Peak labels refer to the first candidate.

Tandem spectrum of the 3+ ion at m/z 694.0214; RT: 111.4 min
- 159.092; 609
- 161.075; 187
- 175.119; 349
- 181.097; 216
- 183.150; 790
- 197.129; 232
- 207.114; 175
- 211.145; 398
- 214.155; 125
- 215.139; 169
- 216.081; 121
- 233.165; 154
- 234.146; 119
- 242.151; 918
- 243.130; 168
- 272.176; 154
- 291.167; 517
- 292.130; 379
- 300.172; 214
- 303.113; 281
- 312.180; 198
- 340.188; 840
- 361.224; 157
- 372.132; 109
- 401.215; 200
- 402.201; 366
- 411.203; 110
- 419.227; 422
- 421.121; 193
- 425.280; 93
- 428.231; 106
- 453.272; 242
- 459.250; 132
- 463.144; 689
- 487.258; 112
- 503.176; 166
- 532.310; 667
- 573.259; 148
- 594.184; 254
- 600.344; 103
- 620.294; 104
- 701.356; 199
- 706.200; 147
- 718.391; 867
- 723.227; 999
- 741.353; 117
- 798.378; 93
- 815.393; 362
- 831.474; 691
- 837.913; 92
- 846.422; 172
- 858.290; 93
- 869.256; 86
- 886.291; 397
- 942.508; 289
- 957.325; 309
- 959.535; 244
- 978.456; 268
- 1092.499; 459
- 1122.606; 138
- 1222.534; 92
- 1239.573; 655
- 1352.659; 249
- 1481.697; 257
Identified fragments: 175.119 -> y1+ +R | 312.180 -> y2+ +H | 459.250 -> y3+ +F | 701.356 -> y5+ +QN | 815.393 -> y6+ +N | 978.456 -> y7+ +Y | 1092.499 -> y8+ +N | 1239.573 -> y9+ +F | 620.294 -> y9++ | 1352.659 -> y10+ +I | 1481.697 -> y11+ +E | 741.353 -> y11++ | 846.422 -> y13++ +PI | 242.151 -> b3+ +AGL | 798.378 -> y6-NH3+ | 1222.534 -> y9-NH3+ | 837.913 -> y13-NH3++ | 214.155 -> a3+ | 340.188 -> internal PIE | 453.272 -> internal PIEI | 487.258 -> internal FPIE | 600.344 -> internal PIEIF
Possible sequences:
* AGLFPIEIFNYNQNFHR	99%
Formula: C98H138N26O25
Matched intensity: 32%
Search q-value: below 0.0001
Observed mass: 2079.042 Da
Order not fixed by the main ion series: A1-L3, P5-I6, Q13-N14

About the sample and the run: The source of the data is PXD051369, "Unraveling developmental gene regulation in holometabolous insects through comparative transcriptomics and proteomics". Sample origin: Bombyx mori. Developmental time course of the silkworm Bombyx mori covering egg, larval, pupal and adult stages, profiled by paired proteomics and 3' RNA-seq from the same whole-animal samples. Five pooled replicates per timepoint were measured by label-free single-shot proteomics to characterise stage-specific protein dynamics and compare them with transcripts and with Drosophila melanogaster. Conditions of this sample: material: whole animal; time: pupa, day 3 post-pupation; stage: pupa. Digestion protease: trypsin. These are HCD spectra acquired on Orbitrap Exploris 480.